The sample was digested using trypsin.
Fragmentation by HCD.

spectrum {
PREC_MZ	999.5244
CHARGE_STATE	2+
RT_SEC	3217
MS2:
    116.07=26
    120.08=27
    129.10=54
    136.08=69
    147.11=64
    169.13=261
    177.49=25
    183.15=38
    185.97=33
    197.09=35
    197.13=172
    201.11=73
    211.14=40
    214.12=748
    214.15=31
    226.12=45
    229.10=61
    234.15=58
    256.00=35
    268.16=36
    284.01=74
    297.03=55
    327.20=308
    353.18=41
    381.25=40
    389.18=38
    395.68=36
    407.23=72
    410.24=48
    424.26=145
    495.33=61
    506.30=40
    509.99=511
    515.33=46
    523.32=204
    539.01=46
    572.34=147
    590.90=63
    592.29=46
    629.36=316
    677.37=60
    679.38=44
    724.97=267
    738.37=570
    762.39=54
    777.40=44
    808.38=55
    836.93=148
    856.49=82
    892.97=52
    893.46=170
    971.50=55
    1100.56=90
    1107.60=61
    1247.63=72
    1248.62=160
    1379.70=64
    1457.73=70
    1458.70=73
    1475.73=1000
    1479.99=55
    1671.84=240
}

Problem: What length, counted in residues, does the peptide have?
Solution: 18 amino acid residues.

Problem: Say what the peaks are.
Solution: 120.08 -> F immonium, 129.10 -> y1-H2O+, 147.11 -> y1+, 169.13 -> internal PV-CO, 183.15 -> internal LP-CO, 197.09 -> b2-NH3+, 197.13 -> internal PV, 201.11 -> internal PM-CO, 211.14 -> internal LP, 214.12 -> b2+, 226.12 -> internal PQ, 229.10 -> internal PM, 234.15 -> y2+, 268.16 -> internal LGP, 327.20 -> b3+, 407.23 -> b4-NH3+, 424.26 -> b4+, 495.33 -> a5+, 506.30 -> b5-NH3+, 523.32 -> b5+, 572.34 -> y5+, 629.36 -> y6+, 738.37 -> y13++, 856.49 -> y8+, 892.97 -> y16++, 1100.56 -> y10+, 1247.63 -> y11+, 1458.70 -> y13-NH3+, 1475.73 -> y13+, 1671.84 -> y15+

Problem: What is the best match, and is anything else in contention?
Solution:
1. VNLPVPMFEDNLGPQLSK, 99%

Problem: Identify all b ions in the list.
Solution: b2, b3, b4 and b5.